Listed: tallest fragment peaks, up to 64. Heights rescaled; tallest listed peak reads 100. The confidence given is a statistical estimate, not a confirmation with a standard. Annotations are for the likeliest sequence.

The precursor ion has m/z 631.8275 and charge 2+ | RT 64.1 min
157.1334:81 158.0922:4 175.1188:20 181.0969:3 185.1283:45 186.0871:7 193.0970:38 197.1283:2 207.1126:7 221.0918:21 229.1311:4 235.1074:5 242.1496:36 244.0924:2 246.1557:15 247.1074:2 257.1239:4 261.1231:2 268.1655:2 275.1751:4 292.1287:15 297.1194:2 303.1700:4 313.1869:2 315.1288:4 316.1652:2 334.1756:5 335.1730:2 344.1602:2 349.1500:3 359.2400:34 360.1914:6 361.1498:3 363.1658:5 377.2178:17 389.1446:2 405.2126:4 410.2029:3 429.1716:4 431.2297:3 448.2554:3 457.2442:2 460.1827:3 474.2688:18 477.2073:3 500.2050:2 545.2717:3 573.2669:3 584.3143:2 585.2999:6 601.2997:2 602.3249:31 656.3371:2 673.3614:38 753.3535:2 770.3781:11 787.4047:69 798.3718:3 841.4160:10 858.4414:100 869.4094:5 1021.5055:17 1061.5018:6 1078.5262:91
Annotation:
y1 +R 175.1188
y2 +A 246.1557
y3 +I 359.2400
y4 +D 474.2688
y5 +Q 602.3249
y6 +A 673.3614
y7 +N 787.4047
y8 +A 858.4414
y9 +Y 1021.5055
y10 +G 1078.5262
b2 +AL 185.1283
b3 +G 242.1496
b4 +Y 405.2126
y1-NH3 158.0922
y2-NH3 229.1311
y4-NH3 457.2442
y5-H2O 584.3143
y5-NH3 585.2999
y6-NH3 656.3371
y7-NH3 770.3781
y8-NH3 841.4160
y10-NH3 1061.5018
b6-NH3 573.2669
a2 157.1334
a4 377.2178
int AN 186.0871
int GY-CO 193.0970
int YA-CO 207.1126
int GY 221.0918
int YA 235.1074
int QD 244.0924
int ANA 257.1239
int GYA 292.1287
int AQD 315.1288
int LGY 334.1756
int YAN 349.1500
int NAQD 429.1716
Likeliest peptide: ALGYANAQDIAR, near certain
Elemental formula: C54H87N17O18; Matched intensity: 91%; Backbone bonds with an ion: 10 of 11; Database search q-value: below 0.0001; Organism: Ruegeria pomeroyi; Precursor neutral mass: 1261.640 Da

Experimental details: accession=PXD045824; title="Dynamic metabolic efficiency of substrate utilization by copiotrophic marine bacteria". Species in the dataset: Alteromonas macleodii and Ruegeria pomeroyi DSS-3. Conditions of this sample: strain: DSS-3; material: cells; medium: glucose + acetate. Digestion: trypsin. Tandem mass spectra were obtained on Orbitrap Fusion.